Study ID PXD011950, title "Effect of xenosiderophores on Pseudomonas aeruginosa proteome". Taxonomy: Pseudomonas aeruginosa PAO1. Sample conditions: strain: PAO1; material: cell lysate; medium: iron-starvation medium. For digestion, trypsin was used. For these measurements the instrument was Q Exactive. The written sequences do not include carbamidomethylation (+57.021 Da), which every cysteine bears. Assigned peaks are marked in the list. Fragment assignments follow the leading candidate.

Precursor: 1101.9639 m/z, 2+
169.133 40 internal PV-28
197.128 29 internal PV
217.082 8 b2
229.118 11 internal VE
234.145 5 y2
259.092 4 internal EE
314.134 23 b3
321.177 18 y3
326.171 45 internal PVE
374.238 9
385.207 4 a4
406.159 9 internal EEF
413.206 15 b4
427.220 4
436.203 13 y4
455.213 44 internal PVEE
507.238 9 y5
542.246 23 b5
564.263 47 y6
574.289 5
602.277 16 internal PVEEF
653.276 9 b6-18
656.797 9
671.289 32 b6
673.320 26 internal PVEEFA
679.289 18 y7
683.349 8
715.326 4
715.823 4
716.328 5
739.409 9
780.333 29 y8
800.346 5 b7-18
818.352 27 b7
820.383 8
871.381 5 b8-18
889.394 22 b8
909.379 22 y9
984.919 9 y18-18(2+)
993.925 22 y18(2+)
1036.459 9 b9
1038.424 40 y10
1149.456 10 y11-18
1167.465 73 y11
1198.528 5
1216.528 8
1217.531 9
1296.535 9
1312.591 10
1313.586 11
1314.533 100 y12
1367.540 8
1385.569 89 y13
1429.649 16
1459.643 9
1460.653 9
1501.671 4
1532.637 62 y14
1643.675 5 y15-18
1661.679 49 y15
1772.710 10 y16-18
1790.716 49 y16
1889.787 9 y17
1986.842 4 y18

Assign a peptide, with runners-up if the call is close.
1) TDPVEEFAFEEETDGADSSK (high, 99%)